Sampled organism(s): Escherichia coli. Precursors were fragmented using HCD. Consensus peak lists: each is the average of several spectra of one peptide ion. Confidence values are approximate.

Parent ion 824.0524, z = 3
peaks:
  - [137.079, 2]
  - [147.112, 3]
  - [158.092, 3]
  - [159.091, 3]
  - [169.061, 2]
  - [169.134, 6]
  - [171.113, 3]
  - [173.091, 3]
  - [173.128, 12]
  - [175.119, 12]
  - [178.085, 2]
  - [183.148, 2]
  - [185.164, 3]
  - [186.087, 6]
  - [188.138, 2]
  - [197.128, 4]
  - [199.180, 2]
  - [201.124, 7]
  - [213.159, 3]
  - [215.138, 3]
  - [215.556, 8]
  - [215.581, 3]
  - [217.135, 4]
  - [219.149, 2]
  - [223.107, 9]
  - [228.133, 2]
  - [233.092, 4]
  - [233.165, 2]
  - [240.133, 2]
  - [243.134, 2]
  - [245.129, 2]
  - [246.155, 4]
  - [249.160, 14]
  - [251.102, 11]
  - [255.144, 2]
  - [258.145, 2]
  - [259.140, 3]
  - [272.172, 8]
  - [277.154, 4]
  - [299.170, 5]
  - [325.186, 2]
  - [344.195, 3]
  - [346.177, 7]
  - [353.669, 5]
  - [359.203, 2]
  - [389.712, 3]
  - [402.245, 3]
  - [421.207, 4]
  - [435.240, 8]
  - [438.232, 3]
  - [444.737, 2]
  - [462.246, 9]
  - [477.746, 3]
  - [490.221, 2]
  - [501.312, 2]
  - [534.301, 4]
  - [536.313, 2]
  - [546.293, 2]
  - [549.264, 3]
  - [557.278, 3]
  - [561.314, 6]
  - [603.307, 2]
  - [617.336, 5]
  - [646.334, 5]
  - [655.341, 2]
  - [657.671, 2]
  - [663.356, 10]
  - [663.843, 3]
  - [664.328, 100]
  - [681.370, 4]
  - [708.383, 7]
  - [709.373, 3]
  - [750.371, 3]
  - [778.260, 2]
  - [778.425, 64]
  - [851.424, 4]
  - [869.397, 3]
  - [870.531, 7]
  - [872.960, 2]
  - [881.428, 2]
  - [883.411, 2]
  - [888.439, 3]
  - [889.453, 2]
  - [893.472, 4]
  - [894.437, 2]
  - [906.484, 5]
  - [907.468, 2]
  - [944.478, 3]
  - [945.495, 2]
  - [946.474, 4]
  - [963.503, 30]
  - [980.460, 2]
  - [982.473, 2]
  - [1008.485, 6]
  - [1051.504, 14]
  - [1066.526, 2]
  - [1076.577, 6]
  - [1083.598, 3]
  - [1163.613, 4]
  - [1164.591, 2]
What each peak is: 175.12 [y1], 272.17 [y2], 435.24 [y3], 534.30 [y4], 681.37 [y5], 778.43 [y6], 389.71 [y6++], 906.48 [y7], 963.50 [y8], 1076.58 [y9], 1163.61 [y10], 663.84 [y11++], 158.09 [y1-NH3], 255.14 [y2-NH3], 259.14 [y4-NH3++], 889.45 [y7-NH3], 946.47 [y8-NH3], 655.34 [y11-NH3++], 171.11 [IG internal], 173.13 [SI-CO internal], 186.09 [GQ internal], 201.12 [SI internal], 217.14 [PF-CO internal], 223.11 [YS-CO internal], 233.09 [YS-H2O internal], 240.13 [SIG-H2O internal], 245.13 [PF internal], 251.10 [YS internal], 258.15 [SIG internal], 299.17 [IGQ internal], 344.20 [PFV internal], 421.21 [YSIG internal]
Matches:
- MPTM(ox)AAMCYKYSIGQPFVYPR: 40%
- MPTMAAM(ox)CYKYSIGQPFVYPR: 35%
- M(ox)PTMAAMCYKYSIGQPFVYPR: 20%
These differ only in where the modification sits.
Source protein: Citrate synthase (gltA, P0ABH7) | Residues: 169-189 | Taxon: Escherichia coli